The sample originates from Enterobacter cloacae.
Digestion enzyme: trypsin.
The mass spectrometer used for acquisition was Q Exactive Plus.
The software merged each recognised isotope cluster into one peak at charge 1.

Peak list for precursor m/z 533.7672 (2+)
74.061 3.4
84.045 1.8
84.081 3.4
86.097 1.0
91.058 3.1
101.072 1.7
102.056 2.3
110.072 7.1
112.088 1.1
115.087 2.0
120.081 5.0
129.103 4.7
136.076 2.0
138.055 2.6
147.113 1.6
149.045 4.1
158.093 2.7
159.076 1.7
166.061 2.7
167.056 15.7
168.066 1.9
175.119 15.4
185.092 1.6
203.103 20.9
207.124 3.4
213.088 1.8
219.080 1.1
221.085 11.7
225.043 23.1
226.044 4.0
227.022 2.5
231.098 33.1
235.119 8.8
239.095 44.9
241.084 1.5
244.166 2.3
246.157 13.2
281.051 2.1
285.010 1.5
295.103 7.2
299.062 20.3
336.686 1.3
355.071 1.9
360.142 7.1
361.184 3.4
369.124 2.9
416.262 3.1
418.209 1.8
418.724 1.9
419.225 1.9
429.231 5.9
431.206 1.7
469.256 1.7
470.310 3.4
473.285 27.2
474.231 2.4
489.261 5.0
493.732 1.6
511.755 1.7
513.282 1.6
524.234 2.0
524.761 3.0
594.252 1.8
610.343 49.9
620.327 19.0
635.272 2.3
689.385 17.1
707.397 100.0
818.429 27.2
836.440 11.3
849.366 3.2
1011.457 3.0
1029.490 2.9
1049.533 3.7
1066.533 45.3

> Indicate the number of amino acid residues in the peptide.
The peptide has 10 residues.

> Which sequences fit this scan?
TEEPHGGIAR, near certain

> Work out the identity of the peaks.
| m/z | ion |
|---|---|
| 74.06 | a1 |
| 84.05 | immonium E-H2O |
| 86.10 | immonium L/I |
| 102.06 | immonium E |
| 110.07 | immonium H |
| 112.09 | immonium R-NH3 |
| 158.09 | y1-NH3 |
| 175.12 | y1 |
| 203.10 | a2 |
| 207.12 | internal-PH-CO |
| 213.09 | b2-H2O |
| 231.10 | b2 |
| 235.12 | internal-PH |
| 246.16 | y2 |
| 360.14 | b3 |
| 416.26 | y4 |
| 418.72 | y8^2 |
| 419.23 | y8^2 isotope |
| 473.29 | y5 |
| 524.76 | p-H2O^2 |
| 594.25 | b5 |
| 610.34 | y6 |
| 707.40 | y7 |
| 818.43 | y8-H2O |
| 836.44 | y8 |
| 1066.53 | p |

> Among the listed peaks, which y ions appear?
y1, y2, y4, y5, y6, y7 and y8.

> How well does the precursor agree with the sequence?
Referenced to the computed m/z of 533.7674, the error is -0.4 ppm.

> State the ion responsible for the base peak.
mz=707.397; ion=y7; description=the last 7 residues (PHGGIAR), charge 1+

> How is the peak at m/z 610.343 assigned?
Identity of m/z 610.343: y6 - the last 6 residues (HGGIAR), charge 1+.